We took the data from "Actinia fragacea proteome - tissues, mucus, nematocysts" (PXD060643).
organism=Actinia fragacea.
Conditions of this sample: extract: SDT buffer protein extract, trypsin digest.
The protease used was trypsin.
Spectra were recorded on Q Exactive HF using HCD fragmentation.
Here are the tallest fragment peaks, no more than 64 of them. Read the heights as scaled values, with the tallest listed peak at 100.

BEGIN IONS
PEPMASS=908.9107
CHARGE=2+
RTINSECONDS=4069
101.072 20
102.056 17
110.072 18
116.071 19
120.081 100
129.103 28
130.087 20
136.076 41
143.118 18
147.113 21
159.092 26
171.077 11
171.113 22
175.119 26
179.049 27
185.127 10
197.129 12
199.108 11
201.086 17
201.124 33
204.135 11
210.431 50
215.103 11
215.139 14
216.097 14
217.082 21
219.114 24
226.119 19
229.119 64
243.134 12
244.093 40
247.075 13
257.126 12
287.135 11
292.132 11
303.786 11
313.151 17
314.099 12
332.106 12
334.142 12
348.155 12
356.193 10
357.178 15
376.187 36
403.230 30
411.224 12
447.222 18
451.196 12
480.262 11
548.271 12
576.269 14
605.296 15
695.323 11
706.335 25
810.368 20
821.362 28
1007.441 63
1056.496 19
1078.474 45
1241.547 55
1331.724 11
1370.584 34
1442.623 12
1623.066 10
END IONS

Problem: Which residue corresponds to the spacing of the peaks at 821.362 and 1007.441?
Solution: The difference is 186.079, which corresponds to tryptophan (W), residue mass 186.079.

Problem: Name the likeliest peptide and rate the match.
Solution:
- DLFAEYAWDTSDGAQK	near certain

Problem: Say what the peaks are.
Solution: 101.072 -> immonium Q; 102.056 -> immonium E; 120.081 -> immonium F; 129.103 -> y1-H2O; 130.087 -> y1-NH3; 136.076 -> immonium Y; 147.113 -> y1; 159.092 -> immonium W; 201.086 -> int. AE; 201.124 -> a2; 217.082 -> int. DT; 219.114 -> int. FA; 229.119 -> b2; 244.093 -> int. DGA; 257.126 -> int. GAQ; 348.155 -> int. FAE; 376.187 -> b3; 403.230 -> y4; 447.222 -> b4; 548.271 -> a5; 576.269 -> b5; 605.296 -> y6; 706.335 -> y7; 810.368 -> b7; 821.362 -> y8; 1007.441 -> y9; 1078.474 -> y10; 1241.547 -> y11; 1370.584 -> y12

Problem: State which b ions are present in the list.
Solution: b2, b3, b4, b5 and b7.

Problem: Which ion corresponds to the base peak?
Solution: m/z 120.081 corresponds to immonium F, i.e. the immonium ion of phenylalanine.

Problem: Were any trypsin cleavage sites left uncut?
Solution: Missed sites: 0.